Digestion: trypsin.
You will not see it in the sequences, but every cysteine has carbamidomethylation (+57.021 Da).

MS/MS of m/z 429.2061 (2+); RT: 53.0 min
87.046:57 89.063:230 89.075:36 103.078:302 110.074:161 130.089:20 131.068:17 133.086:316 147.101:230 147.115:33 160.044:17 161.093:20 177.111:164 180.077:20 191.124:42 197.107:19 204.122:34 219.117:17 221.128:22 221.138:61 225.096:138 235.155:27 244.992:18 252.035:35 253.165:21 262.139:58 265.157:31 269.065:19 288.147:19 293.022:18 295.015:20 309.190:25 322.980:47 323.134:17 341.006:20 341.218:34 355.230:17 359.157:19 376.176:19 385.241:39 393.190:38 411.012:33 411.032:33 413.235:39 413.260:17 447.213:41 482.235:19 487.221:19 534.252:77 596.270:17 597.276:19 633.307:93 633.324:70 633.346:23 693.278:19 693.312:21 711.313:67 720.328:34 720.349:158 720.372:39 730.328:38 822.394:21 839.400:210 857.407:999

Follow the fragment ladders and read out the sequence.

Precursor m/z 429.2061, charge 2+, neutral mass 856.398 Da.

Beginning at water plus a proton (19.018), read the y ions from the C-terminus:
y1 147.115: +128.097 = K
y2 262.139: +115.024 = D
y3 376.176: +114.037 = N
y4 447.213: +71.037 = A
y5 534.252: +87.039 = S
y6 633.324: +99.072 = V
y7 720.349: +87.025 = S
Spacing between the final y ion and MH+: 137.06 = H

b ladder (N-terminus first), start = proton (1.007):
b2 225.096: +224.089 = perhaps H + S (order unknown)
b ion 482.235: +257.139 = perhaps E + K, or R + T (order unknown)
b ion 596.270: +114.035 = N
b ion 711.313: +115.043 = D
The whole peptide (MH+ - H2O) lies 128.08 above the last b ion, matching K

This spectrum was matched to HSVSANDK, which has a computed mass of 856.404 Da.

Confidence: 99%
Fragment annotation:
857.407 → parent
110.074 → H immonium
720.349 → y7
225.096 → b2
534.252 → y5
633.324 → y6
711.313 → b7
262.139 → y2
447.213 → y4
393.190 → b4-H2O
147.115 → y1
359.157 → y3-NH3
197.107 → a2
376.176 → y3
482.235 → b5
596.270 → b6